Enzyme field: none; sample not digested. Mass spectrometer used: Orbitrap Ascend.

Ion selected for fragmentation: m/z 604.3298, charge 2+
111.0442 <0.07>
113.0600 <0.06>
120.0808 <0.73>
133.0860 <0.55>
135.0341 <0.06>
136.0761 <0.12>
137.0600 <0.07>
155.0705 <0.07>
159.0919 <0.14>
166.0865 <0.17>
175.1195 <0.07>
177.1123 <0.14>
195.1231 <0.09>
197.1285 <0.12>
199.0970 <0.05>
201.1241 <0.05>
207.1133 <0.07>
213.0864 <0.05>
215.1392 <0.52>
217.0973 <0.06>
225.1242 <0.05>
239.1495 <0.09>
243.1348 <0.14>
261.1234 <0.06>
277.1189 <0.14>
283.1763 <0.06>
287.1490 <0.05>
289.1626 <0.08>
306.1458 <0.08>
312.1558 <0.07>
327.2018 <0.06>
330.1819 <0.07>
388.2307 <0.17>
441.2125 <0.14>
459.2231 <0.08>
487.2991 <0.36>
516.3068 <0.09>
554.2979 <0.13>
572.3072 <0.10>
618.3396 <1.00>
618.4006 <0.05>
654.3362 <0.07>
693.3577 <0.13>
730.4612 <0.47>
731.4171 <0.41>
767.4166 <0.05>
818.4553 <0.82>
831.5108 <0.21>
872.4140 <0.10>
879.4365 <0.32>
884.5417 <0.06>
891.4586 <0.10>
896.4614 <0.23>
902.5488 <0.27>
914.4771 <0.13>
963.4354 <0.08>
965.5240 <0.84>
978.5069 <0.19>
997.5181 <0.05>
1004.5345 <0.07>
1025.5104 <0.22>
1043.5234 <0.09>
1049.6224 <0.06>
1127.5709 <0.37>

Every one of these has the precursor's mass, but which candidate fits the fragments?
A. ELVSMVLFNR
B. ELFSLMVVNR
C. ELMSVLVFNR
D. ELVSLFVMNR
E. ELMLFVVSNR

ELFSLMVVNR (B). In terms of matched b and y ions, the counts are 4 for A, 9 for B, 4 for C, 4 for D and 4 for E.

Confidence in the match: almost certain
Annotation: 175.1195 = y1; 289.1626 = y2; 388.2307 = y3; 487.2991 = y4; 618.3396 = y5; 731.4171 = y6; 818.4553 = y7; 965.5240 = y8; 243.1348 = b2; 225.1242 = b2-H2O; 459.2231 = b4-H2O; 572.3072 = b5-H2O; 215.1392 = a2; 201.1241 = int. SL; 330.1819 = int. MVV; 120.0808 = immonium F
Looks chimeric with: ETVWRLEEF/2 at m/z 604.80, with 166.0865 = y1; 693.3577 = y5; 879.4365 = y6; 914.4771 = b7; 978.5069 = y7; 1043.5234 = b8